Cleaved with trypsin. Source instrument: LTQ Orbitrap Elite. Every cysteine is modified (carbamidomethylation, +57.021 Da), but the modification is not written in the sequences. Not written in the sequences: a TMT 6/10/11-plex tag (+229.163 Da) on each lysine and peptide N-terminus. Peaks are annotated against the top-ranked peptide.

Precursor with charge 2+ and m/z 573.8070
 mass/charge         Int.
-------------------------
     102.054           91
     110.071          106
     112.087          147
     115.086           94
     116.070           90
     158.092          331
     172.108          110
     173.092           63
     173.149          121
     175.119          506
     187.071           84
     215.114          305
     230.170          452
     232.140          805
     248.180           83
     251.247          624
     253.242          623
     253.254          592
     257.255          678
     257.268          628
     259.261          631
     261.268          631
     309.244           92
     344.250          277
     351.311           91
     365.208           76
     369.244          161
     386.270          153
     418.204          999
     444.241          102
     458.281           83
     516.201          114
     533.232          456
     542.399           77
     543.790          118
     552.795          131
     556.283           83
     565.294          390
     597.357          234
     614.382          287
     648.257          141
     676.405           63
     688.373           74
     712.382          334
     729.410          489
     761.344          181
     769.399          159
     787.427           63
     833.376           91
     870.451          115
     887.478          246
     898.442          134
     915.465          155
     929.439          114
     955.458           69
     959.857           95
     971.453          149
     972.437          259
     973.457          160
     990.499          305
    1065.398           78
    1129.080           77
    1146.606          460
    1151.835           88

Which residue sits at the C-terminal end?
The residue is arginine (R).

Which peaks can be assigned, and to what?
- 102.054: Imm-E
- 112.087: Imm-R-NH3
- 158.092: y1-NH3
- 175.119: y1
- 215.114: y2-NH3
- 230.170: intact tag
- 232.140: y2
- 365.208: b4^2+
- 386.270: b1
- 418.204: y4
- 516.201: y5-NH3
- 533.232: y5
- 565.294: precursor-NH3^2+
- 597.357: b3-NH3
- 614.382: b3
- 648.257: y6
- 712.382: b4-NH3
- 729.410: b4
- 761.344: y7
- 769.399: b5-NH3
- 887.478: a6
- 898.442: b6-NH3
- 915.465: b6
- 1146.606: precursor

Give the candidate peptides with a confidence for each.
RIDDGEGR, 99%

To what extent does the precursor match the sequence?
The expected m/z is 573.8069, making the error +0.2 ppm.

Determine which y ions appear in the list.
y1, y2, y4, y5, y6 and y7.

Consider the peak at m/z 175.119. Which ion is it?
The ion y1 gives the peak at m/z 175.119; it corresponds to the last residue (R), charge 1+.

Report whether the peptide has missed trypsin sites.
1, located after R1.